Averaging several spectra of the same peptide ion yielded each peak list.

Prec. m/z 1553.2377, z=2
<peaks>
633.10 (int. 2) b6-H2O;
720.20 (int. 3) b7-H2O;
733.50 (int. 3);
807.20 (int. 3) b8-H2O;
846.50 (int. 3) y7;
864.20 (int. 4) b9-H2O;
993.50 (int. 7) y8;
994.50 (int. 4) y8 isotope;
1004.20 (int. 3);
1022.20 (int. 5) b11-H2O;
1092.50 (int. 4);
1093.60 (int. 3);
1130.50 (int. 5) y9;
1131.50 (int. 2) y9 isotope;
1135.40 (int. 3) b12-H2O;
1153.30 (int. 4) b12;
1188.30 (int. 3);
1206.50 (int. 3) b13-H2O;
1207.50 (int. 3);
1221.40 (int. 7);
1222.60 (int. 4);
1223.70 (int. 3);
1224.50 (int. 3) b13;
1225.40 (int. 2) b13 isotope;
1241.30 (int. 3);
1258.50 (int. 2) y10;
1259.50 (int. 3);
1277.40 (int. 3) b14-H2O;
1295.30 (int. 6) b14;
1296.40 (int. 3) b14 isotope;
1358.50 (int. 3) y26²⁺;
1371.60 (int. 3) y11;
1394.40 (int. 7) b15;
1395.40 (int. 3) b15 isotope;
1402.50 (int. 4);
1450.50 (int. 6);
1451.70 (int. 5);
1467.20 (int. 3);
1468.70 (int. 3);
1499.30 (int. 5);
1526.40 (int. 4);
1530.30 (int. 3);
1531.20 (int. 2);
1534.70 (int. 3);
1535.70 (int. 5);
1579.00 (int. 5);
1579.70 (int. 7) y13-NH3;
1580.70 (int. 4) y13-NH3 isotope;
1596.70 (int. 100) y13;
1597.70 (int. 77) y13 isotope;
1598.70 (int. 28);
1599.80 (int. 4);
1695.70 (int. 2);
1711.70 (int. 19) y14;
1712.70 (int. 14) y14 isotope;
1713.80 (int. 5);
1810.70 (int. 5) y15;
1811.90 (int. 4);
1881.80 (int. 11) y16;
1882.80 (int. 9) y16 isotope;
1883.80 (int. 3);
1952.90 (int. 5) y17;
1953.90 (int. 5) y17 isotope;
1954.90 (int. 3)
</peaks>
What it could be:
* [+42.0106]-MESSSSSSGSALAAVDPQLQHFIEVETQK 0.99
Molecular formula: C131H209N35O50S; Monoisotopic mass: 3104.4608 Da; Cleavages seen: 11 of 28; Protein's organism: Rattus norvegicus; Order taken from the database: M1-S3, S4-L12, P17-Q18, I23-K29

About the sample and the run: Material from Rattus norvegicus was analysed. Fragmentation was carried out by CID. Fragments were measured at unit resolution, so match them within 0.5 m/z.